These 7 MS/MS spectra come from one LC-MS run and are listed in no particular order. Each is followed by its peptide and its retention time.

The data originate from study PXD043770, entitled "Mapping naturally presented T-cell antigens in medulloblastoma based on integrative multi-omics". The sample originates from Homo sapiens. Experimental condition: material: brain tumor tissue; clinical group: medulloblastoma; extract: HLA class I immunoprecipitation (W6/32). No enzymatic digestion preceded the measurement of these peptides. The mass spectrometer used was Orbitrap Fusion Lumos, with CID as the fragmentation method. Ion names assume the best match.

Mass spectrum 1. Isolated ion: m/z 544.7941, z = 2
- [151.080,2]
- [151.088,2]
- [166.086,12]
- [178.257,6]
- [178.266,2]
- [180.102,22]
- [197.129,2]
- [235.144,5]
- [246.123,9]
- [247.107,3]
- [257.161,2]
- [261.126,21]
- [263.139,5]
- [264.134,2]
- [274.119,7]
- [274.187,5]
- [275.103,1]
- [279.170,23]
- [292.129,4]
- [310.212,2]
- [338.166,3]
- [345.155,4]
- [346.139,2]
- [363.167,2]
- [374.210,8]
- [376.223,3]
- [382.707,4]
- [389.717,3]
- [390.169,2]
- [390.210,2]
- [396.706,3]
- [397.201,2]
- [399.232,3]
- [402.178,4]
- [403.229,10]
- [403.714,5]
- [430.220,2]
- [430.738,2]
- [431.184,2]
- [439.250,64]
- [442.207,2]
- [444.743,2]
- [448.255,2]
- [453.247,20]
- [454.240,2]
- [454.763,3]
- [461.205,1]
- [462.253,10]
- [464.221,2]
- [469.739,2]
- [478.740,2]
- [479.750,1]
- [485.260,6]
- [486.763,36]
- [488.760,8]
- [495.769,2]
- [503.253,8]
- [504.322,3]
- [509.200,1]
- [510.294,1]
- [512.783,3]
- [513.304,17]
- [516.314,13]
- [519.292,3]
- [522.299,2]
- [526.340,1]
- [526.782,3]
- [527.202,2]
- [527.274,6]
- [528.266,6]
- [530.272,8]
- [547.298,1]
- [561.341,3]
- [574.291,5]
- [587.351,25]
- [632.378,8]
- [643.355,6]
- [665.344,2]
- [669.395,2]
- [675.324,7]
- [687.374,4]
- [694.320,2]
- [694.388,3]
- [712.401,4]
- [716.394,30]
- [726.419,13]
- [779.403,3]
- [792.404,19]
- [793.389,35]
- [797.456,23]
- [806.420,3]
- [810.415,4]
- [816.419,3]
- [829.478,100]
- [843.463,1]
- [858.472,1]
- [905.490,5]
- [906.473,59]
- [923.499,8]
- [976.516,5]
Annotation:
166.086	y1+
279.170	y2+
669.395	y5+
726.419	y6+
797.456	y7+
399.232	y7++
292.129	b2+
363.167	b3+
810.415	b7+
923.499	b8+
462.253	b8++
274.119	b2-H2O+
275.103	b2-NH3+
345.155	b3-H2O+
346.139	b3-NH3+
402.178	b4-H2O+
530.272	b5-H2O+
694.320	b6-NH3+
792.404	b7-H2O+
793.389	b7-NH3+
396.706	b7-H2O++
397.201	b7-NH3++
905.490	b8-H2O+
906.473	b8-NH3+
453.247	b8-H2O++
264.134	a2+
257.161	internal-AGK
376.223	internal-YVL
448.255	internal-GKYV
504.322	internal-KYVL
Peptide: QYAGKYVLF, 99%
RT: 62.7 min

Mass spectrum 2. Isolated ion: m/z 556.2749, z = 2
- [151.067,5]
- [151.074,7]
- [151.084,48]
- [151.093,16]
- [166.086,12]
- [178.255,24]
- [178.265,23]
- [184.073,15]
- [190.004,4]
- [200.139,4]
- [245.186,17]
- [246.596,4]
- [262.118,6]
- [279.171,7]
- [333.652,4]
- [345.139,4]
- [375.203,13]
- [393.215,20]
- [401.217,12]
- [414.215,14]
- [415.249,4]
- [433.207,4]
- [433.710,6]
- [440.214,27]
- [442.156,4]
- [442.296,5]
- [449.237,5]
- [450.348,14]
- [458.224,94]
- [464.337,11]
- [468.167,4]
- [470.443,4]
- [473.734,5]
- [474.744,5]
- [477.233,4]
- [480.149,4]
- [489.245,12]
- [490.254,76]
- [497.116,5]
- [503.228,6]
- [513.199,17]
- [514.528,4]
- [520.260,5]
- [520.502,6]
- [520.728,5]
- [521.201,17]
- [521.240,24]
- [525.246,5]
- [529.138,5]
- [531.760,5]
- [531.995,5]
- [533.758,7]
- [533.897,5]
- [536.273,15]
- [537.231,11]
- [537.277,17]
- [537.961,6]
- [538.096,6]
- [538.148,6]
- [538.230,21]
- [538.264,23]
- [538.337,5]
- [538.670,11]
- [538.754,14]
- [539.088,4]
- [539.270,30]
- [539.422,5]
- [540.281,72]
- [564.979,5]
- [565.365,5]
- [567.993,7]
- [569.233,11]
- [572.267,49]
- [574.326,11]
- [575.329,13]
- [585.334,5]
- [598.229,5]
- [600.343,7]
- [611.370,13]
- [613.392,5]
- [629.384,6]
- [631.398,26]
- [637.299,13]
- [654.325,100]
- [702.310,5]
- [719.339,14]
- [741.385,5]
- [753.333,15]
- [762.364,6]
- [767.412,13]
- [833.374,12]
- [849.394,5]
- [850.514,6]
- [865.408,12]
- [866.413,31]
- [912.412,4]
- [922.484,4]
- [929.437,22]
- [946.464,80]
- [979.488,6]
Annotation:
166.086	y1+
279.171	y2+
393.215	y3+
540.281	y4+
654.325	y5+
767.412	y6+
345.139	b4+
458.224	b5+
572.267	b6+
719.339	b7+
833.374	b8+
946.464	b9+
375.203	y3-H2O+
637.299	y5-NH3+
440.214	b5-H2O+
702.310	b7-NH3+
929.437	b9-NH3+
489.245	internal-LNFN
Peptide: GESALNFNLF, 99%
RT: 89.8 min

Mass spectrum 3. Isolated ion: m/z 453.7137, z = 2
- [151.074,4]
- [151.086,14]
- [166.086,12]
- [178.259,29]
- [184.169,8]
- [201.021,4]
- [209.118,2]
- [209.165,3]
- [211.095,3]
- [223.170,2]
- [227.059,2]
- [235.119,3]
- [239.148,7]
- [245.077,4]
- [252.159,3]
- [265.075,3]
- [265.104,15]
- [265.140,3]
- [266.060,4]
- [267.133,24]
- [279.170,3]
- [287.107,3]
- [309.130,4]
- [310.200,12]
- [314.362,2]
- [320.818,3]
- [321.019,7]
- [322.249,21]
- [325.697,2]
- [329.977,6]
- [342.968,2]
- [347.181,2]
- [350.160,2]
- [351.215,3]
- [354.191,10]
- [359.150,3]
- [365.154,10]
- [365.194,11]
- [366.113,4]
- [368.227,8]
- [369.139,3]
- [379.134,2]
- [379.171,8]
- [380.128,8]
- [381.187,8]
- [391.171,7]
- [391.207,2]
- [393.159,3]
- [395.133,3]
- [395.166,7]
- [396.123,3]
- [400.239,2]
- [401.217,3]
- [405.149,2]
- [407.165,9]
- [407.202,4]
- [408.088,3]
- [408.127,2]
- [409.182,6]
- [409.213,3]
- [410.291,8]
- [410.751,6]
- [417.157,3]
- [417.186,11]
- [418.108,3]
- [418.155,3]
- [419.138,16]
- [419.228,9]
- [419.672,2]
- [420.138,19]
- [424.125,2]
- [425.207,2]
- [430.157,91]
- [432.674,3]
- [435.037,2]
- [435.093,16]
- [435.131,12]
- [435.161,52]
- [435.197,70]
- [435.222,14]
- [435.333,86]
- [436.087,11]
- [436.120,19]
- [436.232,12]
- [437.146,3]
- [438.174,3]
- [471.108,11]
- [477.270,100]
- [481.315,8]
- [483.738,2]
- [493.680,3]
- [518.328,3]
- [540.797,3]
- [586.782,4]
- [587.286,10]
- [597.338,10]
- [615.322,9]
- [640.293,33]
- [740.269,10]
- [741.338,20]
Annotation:
166.086	y1+
267.133	y2+
477.270	y4+
245.077	b2+
430.157	b4+
640.293	b6+
741.338	b7+
Peptide: DEGQPITF, 98%
RT: 61.1 min

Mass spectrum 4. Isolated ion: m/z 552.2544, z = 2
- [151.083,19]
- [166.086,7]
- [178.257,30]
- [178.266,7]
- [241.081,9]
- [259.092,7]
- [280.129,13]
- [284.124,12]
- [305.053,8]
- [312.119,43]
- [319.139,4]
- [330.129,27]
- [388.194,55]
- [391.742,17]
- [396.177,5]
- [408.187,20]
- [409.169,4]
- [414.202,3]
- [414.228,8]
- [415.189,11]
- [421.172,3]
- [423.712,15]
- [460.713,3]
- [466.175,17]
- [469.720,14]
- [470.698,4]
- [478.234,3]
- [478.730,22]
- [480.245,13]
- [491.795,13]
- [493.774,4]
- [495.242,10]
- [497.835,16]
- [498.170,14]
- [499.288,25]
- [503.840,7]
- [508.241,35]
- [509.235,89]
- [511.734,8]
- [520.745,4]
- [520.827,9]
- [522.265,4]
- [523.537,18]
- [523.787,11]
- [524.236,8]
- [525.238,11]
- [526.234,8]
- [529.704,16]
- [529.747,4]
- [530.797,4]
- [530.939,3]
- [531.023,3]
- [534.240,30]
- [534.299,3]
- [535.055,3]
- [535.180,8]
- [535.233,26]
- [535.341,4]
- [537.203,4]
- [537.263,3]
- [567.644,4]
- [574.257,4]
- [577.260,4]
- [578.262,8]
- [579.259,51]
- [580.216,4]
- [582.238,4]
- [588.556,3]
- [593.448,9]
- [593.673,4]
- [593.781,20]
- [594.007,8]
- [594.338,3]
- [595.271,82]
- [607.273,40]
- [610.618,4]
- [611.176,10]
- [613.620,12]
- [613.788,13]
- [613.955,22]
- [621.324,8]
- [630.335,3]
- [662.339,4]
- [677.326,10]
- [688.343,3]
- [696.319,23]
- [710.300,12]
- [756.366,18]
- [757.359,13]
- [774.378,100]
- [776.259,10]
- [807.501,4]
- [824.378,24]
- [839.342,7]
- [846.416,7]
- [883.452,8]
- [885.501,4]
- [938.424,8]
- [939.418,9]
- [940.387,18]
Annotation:
166.086	y1+
280.129	y2+
408.187	y3+
509.235	y4+
677.326	y6+
774.378	y7+
259.092	b2+
330.129	b3+
524.236	b5+
595.271	b6+
696.319	b7+
824.378	b8+
938.424	b9+
756.366	y7-H2O+
241.081	b2-H2O+
312.119	b3-H2O+
409.169	b4-H2O+
577.260	b6-H2O+
Peptide: EEAPPATQNF, 99%
RT: 45.7 min

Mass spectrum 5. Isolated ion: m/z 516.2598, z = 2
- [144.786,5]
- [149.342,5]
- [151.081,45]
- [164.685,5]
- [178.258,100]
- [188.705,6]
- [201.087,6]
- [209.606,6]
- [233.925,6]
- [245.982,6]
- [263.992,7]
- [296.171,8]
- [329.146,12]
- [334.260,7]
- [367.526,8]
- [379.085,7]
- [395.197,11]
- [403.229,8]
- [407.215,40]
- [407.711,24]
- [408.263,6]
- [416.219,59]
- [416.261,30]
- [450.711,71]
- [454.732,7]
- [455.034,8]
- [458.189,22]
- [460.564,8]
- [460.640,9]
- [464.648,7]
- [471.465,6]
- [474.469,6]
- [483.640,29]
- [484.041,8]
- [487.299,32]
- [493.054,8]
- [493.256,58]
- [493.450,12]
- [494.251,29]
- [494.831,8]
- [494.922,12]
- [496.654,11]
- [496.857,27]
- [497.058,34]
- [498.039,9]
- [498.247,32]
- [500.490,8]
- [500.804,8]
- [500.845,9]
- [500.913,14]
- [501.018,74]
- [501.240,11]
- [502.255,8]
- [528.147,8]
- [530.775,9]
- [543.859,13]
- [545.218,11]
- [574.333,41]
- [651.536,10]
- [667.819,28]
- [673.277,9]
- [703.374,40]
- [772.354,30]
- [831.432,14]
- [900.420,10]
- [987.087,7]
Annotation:
416.261	y3+
487.299	y4+
574.333	y5+
703.374	y6+
831.432	y7+
416.219	y7++
201.087	b2+
329.146	b3+
458.189	b4+
545.218	b5+
772.354	b7+
900.420	b8+
450.711	b8++
407.215	y7-H2O++
407.711	y7-NH3++
Peptide: AEQESARQL, 99%
RT: 22.7 min

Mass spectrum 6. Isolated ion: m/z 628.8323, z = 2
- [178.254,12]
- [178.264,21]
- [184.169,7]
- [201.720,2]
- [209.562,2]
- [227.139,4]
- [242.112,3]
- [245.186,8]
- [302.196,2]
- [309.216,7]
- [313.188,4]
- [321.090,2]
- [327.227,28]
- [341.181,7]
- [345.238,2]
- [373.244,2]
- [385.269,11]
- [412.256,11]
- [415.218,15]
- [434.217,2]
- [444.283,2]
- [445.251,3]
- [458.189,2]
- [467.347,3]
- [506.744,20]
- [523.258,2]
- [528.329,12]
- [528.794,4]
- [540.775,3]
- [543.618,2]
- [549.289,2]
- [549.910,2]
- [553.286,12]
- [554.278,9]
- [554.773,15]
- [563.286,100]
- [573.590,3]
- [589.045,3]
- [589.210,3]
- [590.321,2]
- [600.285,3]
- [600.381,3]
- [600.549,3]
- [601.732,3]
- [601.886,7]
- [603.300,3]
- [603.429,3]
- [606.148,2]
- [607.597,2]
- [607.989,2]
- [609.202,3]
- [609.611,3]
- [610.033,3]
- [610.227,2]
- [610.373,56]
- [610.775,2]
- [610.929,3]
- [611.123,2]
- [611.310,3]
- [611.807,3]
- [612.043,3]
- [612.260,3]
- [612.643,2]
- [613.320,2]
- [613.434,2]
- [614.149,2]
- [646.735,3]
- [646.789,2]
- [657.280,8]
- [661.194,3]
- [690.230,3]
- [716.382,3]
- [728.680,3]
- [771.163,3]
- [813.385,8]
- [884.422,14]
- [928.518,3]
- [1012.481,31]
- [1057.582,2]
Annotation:
245.186	y2+
373.244	y3+
444.283	y4+
600.381	y5+
928.518	y8+
528.794	y9++
458.189	b4+
657.280	b6+
813.385	b7+
884.422	b8+
1012.481	b9+
506.744	b9++
563.286	b10++
554.278	b10-H2O++
554.773	b10-NH3++
313.188	internal-AQL
Peptide: AEQEAQRAQLL, 99%
RT: 39.5 min

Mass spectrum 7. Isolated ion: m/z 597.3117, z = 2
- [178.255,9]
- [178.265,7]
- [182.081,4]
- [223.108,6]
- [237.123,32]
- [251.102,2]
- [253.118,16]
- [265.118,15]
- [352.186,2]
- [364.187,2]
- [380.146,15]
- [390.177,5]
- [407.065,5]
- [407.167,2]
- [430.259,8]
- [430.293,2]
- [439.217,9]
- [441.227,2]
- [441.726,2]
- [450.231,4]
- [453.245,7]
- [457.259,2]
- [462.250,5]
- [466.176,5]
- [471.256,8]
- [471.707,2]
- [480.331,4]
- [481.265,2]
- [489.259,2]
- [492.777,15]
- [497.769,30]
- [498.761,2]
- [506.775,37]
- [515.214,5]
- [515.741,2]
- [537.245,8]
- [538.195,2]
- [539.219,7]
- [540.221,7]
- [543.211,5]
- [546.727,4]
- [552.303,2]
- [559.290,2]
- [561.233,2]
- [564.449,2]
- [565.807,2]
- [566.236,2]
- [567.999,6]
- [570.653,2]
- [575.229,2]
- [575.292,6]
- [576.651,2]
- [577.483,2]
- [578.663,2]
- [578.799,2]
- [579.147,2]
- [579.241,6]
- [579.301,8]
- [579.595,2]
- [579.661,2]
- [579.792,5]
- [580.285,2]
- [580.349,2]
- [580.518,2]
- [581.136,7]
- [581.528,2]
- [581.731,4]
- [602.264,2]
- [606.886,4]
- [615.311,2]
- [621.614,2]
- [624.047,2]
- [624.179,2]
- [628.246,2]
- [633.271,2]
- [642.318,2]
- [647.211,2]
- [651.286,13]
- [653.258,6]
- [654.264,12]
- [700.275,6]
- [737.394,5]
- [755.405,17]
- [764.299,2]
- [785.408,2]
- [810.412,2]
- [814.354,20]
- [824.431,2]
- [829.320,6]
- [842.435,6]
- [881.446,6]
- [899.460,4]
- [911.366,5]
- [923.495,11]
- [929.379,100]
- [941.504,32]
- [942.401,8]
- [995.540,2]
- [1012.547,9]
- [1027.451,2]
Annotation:
182.081	y1+
253.118	y2+
352.186	y3+
439.217	y4+
552.303	y5+
642.318	b5+
755.405	b6+
842.435	b7+
941.504	b8+
471.256	b8++
1012.547	b9+
506.775	b9++
737.394	b6-H2O+
824.431	b7-H2O+
923.495	b8-H2O+
462.250	b8-H2O++
497.769	b9-H2O++
Peptide: EERNLLSVAY, 99%
Probable co-eluting peptide: TYDYNFHSF (2+), giving b2+ 265.118, b3+ 380.146, y3+ 390.177, y4+ 537.245, b4+ 543.211, y5+ 651.286, y6+ 814.354, y7+ 929.379
RT: 60.0 min